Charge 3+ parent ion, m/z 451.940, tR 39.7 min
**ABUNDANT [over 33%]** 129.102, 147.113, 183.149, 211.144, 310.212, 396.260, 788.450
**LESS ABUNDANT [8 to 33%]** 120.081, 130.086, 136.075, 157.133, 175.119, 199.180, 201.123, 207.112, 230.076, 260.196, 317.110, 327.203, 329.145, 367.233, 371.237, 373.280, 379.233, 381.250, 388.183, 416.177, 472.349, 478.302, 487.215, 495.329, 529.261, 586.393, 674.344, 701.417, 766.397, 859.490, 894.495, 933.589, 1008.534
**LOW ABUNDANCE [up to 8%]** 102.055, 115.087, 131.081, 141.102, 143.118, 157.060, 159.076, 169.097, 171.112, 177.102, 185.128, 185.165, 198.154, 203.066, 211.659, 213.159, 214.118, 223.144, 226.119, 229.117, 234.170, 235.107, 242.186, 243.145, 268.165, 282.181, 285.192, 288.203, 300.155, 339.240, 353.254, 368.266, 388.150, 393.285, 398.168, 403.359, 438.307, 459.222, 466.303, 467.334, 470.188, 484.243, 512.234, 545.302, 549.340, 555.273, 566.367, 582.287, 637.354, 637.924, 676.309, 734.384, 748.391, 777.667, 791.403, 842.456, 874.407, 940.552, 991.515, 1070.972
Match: GKPLVASDNVLIK
Posterior probability: 0.99
Other contenders: none
Molecular formula: C61H108N16O18; Intensity explained: 52%; Bonds covered: 9 of 12; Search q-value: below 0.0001; Measured neutral mass: 1352.798 Da
Fragment assignments: 129.102 (y1-H2O), 130.086 (y1-NH3), 147.113 (y1), 169.097 (b2-NH3), 242.186 (y2-H2O), 260.196 (y2), 310.212 (int(PLV)), 317.110 (int(SDN)), 327.203 (b7++), 329.145 (int(DNV)), 339.240 (int(KPL)), 368.266 (a4), 373.280 (y3), 379.233 (b4-NH3), 381.250 (int(PLVA)), 396.260 (b4), 416.177 (int(SDNV)), 438.307 (int(KPLV)), 467.334 (a5), 472.349 (y4), 478.302 (b5-NH3), 495.329 (b5), 549.340 (b6-NH3), 566.367 (b6), 586.393 (y5), 701.417 (y6), 788.450 (y7), 842.456 (y8-NH3), 859.490 (y8), 940.552 (y9-H2O)
Probable co-eluting peptide: IAYNKEFETLK, charge 3, m/z 452.58; its peaks: 185.128 (b2), 637.354 (y5), 766.397 (y6), 894.495 (y7), 1008.534 (y8)

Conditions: The biological material was derived from Schistosoma mansoni. Sample conditions: material: esophageal fragment of adult worm; time: adult, 45 days after mouse infection. Proteins were cut into peptides with trypsin. MS instrument: Q Exactive HF.